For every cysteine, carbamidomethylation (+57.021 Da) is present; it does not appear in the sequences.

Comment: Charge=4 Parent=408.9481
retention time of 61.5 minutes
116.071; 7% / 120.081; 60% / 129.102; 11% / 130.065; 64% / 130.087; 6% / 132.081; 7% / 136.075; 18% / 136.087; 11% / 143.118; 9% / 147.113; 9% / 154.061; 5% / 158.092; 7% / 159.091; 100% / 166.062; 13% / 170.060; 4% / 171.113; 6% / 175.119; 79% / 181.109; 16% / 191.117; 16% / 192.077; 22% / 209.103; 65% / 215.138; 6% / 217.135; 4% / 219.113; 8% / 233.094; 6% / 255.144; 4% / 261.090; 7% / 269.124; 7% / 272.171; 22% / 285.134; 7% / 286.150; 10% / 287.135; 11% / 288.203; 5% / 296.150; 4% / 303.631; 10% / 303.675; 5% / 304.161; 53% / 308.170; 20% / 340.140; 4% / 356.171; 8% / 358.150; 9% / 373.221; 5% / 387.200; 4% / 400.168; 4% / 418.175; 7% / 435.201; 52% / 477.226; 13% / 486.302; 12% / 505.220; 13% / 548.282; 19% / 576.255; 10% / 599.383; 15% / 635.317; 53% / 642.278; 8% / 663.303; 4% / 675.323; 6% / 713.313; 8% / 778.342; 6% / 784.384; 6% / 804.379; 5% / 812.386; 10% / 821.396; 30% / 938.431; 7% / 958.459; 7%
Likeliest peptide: VAHFGYHWSLMER (99%)
Modified residues: none
Calculated monoisotopic mass: 1631.7667 Da
Mass error: -2.1 ppm
Bond coverage: 9 of 12
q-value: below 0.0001
From protein: NADH dehydrogenase [ubiquinone] 1 alpha subcomplex subunit 1 (NDUFA1, O15239)
Position in protein: 38-50
Protein's organism: Homo sapiens
Fragment annotation:
m/z 175.119: y(1)
m/z 304.161: y(2)
m/z 435.201: y(3)
m/z 548.282: y(4)
m/z 635.317: y(5)
m/z 821.396: y(6)
m/z 958.459: y(7)
m/z 663.303: y(10)²⁺
m/z 171.113: b(2)
m/z 308.170: b(3)
m/z 675.323: b(6)
m/z 812.386: b(7)
m/z 158.092: y(1)-NH3
m/z 286.150: y(2)-H2O
m/z 287.135: y(2)-NH3
m/z 418.175: y(3)-NH3
m/z 143.118: a(2)
m/z 784.384: a(7)
m/z 181.109: internal-AH-CO
m/z 209.103: internal-AH
m/z 233.094: internal-ME-CO
m/z 261.090: internal-ME
m/z 285.134: internal-HF
m/z 356.171: internal-AHF
m/z 358.150: internal-GYH
m/z 387.200: internal-WSL
m/z 505.220: internal-HFGY
m/z 120.081: immonium F
m/z 136.075: immonium Y
m/z 159.091: immonium W

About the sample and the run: The study's record names Caenorhabditis elegans and Homo sapiens. The study examines how metazoan cells clear proteins made by stop codon readthrough into the 3′UTR, involving the BAG6 chaperone complex and the ribosome collision sensor GCN1. Proteomics covers affinity pull-downs (GFP-Trap interactome and mRNA pull-down of a YFP reporter) from C. elegans and samples from human HEK293 cells. Digestion was done with trypsin. Instrument: Q Exactive HF, HCD.